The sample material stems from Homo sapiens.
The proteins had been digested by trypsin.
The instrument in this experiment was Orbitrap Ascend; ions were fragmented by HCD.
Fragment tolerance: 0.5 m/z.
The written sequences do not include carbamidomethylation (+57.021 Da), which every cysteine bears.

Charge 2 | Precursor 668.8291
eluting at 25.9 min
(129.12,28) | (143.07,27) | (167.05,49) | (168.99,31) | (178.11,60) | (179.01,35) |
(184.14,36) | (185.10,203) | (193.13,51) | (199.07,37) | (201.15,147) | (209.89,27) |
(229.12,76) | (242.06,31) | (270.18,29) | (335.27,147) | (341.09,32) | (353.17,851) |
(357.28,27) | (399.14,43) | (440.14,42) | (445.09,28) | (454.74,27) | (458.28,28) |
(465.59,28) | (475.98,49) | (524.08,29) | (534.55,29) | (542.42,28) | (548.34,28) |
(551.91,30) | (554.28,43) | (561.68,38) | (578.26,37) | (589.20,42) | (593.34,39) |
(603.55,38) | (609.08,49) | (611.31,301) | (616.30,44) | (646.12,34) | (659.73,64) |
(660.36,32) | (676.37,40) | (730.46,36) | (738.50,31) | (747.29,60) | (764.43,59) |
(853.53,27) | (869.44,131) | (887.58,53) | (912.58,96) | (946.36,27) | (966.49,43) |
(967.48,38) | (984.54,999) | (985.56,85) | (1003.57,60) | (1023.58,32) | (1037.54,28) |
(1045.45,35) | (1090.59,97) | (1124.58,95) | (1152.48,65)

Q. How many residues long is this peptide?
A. Number of residues: 11.

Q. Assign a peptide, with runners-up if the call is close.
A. DISCLNR(+10)DPAR(+10) (prob. 99%)

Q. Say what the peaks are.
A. y1-18 = 167.05, y1 = 185.10, a2 = 201.15, b2 = 229.12, y3-18 = 335.27, y3 = 353.17, b4-18 = 458.28, b5 = 589.20, y10^2 = 611.31, y5-18 = 616.30, y6-18 = 730.46, b7 = 869.44, b8-18 = 966.49, b8 = 984.54, b8+i = 985.56, y8-18 = 1003.57, y9-18 = 1090.59, a10 = 1124.58, b10 = 1152.48

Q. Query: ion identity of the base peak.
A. The signal at m/z 984.54 is annotated b8: the first 8 residues (DISCLNRD), charge 1+.

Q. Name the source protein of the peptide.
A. Mitochondrial import inner membrane translocase subunit TIM50 (TIMM50, Q3ZCQ8), residues 233 to 243.